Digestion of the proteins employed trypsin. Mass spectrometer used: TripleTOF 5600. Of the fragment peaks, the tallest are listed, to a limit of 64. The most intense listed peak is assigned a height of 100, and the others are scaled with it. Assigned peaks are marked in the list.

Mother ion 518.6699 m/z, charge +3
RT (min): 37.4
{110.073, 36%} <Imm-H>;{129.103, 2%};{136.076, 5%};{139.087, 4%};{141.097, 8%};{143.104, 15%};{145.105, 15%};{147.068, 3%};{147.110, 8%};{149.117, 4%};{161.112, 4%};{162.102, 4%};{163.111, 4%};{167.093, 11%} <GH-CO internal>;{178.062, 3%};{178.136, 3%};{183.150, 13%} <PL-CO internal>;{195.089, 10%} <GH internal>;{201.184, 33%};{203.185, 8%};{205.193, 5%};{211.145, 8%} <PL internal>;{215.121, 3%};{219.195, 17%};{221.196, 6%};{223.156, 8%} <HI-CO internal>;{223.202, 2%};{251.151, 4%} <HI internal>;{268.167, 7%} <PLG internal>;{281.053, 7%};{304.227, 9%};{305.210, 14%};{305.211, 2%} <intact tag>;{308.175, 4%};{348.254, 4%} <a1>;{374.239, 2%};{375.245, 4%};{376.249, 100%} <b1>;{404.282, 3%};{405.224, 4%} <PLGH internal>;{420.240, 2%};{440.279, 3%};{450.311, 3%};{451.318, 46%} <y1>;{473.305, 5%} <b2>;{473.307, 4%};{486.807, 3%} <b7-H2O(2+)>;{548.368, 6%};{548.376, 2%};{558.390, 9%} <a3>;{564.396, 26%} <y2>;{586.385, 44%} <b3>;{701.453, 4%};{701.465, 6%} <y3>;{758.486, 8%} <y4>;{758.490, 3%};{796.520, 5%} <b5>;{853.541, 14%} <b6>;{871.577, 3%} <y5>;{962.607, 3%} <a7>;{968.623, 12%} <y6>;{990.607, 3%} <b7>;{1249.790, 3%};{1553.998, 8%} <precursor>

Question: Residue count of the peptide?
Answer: 9 residues long.

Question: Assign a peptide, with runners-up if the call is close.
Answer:
* [iTRAQ8plex]-APLPLGHIK[iTRAQ8plex] - confident

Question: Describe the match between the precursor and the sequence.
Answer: The calculated value is m/z 518.6711, and the resulting error is -2.3 ppm.